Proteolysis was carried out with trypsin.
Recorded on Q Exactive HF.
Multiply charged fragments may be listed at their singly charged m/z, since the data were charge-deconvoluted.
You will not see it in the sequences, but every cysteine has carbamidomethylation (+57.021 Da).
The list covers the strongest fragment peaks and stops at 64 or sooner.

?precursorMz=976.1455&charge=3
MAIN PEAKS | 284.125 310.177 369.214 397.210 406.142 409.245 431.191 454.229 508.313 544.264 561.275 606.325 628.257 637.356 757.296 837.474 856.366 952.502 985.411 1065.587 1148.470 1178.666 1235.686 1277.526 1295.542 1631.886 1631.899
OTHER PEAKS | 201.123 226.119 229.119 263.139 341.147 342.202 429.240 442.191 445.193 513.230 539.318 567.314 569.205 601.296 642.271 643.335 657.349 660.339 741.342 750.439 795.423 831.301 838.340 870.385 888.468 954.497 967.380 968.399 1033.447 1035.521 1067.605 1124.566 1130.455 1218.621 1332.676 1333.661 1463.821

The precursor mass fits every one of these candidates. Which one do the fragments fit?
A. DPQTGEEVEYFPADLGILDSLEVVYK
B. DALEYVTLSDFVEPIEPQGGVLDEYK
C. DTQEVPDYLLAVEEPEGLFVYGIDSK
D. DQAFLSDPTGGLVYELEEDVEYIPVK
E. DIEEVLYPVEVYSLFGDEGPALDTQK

Choice A (DPQTGEEVEYFPADLGILDSLEVVYK).

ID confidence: high
Annotated peaks: y2 310.177 | y3 409.245 | y4 508.313 | y5 637.356 | y6 750.439 | y7 837.474 | y8 952.502 | y9 1065.587 | y10 1178.666 | y11 1235.686 | y15 1631.886 | b3 341.147 | b4 442.191 | b6 628.257 | b7 757.296 | b8 856.366 | b9 985.411 | b10 1148.470 | b11 1295.542 | b10-H2O 1130.455 | b11-H2O 1277.526 | int SL 201.123 | int PQ 226.119 | int EV 229.119 | int VY 263.139 | int PAD 284.125 | int ILD 342.202 | int PADL 397.210 | int FPAD 431.191 | int DSLE 445.193 | int PADLG 454.229 | int PQTGE 513.230 | int PADLGI 567.314 | int PQTGEE 642.271